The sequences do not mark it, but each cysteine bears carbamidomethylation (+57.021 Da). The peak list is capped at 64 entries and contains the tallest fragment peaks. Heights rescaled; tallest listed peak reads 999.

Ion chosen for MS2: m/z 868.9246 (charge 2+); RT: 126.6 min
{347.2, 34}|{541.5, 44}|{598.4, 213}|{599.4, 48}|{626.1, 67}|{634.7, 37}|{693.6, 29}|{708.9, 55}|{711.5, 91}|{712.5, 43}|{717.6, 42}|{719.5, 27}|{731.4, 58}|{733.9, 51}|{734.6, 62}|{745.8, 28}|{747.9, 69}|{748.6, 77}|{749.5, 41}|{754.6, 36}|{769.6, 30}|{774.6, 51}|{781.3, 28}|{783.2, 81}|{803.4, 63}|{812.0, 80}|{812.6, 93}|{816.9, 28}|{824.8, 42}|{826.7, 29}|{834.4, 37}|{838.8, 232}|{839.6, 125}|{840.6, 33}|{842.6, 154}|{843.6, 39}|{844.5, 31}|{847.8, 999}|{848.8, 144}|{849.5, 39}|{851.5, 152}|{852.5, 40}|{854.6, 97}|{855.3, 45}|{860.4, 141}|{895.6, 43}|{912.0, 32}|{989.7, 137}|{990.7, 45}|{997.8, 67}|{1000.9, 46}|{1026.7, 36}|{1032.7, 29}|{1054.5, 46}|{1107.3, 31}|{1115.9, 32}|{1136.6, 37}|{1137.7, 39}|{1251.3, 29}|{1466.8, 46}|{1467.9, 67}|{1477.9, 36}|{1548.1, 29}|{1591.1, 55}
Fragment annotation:
- y3, 347.2
- y5, 541.5
- y6, 598.4
- y7, 711.5
- y8, 842.6
- y9, 989.7
- y10, 1136.6
- y11^2, 626.1
- y13, 1466.8
- b7, 748.6
- b8, 895.6
- b9, 1026.7
- b14, 1477.9
- y7-H2O, 693.6
- b7-NH3, 731.4
- y6 iso1, 599.4
- y7 iso1, 712.5
- b7 iso1, 749.5
- y8 iso1, 843.6
- y9 iso1, 990.7
Sequence: (carb)-AGVTDNFFMIGGHSLK [good]
PTMs: carbamylation on the N-terminus
Elemental formula: C77H117N21O23S
Calculated monoisotopic mass: 1735.8352 Da
Error: -0.3 ppm
Intensity explained: 27%
Backbone bonds with an ion: 10 of 15
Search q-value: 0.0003
Observed mass: 1735.835 Da

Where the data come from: Sample organism: Bacillus subtilis subsp. subtilis str. 168. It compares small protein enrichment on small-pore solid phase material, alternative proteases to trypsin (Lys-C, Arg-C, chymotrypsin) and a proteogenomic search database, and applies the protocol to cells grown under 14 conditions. Conditions of this sample: strain: 168 trp+; material: cells; extract: Lys-C digest; method: LTQ Orbitrap Elite, CID. Peptides were generated by digestion with trypsin. The method of fragmentation was CID. Low-resolution MS/MS; allow 0.5 m/z on fragment masses.